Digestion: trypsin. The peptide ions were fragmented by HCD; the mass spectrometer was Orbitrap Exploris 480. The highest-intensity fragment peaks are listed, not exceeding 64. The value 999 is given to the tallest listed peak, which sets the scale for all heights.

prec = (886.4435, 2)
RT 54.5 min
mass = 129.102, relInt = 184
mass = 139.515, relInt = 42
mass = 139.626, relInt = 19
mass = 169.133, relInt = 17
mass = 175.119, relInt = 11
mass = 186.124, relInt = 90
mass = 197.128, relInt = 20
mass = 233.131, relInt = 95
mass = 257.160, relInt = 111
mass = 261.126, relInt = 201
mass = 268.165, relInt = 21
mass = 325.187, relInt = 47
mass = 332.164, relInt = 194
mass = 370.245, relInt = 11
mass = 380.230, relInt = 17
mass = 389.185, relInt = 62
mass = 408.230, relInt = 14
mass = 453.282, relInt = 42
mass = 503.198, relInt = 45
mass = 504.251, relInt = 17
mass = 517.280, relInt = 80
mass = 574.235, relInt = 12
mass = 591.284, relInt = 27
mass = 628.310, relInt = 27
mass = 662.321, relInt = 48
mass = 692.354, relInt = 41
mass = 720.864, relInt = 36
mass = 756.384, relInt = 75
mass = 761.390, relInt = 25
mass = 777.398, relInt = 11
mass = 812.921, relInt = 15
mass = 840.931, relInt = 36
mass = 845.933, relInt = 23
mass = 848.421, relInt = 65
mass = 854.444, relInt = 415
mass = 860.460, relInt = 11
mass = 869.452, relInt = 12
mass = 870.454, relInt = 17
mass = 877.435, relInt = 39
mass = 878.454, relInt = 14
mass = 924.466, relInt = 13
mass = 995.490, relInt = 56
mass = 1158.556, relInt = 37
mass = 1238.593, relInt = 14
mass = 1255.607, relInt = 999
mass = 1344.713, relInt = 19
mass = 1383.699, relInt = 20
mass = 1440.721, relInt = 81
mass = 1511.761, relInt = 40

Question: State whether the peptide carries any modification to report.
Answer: Yes - oxidation on M1.

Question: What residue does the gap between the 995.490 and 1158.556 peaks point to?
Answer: The match is tyrosine (Y): gap 163.066, residue mass 163.063.

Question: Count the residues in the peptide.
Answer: The peptide is 18 residues long.

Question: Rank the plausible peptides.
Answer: M(ox)LAGKPYFSVASGGGTGR (high, 99%)

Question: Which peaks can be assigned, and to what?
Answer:
175.12  y(1)
186.12  GK internal
197.13  b(2)-CH4SO
233.13  a(2)
257.16  AGK internal
261.13  b(2)
268.17  b(3)-CH4SO
325.19  b(4)-CH4SO
332.16  b(3)
370.25  LAGK internal
389.19  b(4)
453.28  b(5)-CH4SO
504.25  y(6)
517.28  b(5)
591.28  y(7)
628.31  y(13)(2+)
662.32  y(8)
692.35  y(14)(2+)
720.86  y(15)(2+)
756.38  y(16)(2+)
761.39  y(9)
777.40  b(7)
812.92  y(17)(2+)
848.42  y(10)
854.44  parent-CH4SO(2+)
860.46  b(8)-CH4SO
877.44  parent-H2O(2+)
924.47  b(8)
995.49  y(11)
1158.56  y(12)
1255.61  y(13)
1383.70  y(14)
1440.72  y(15)
1511.76  y(16)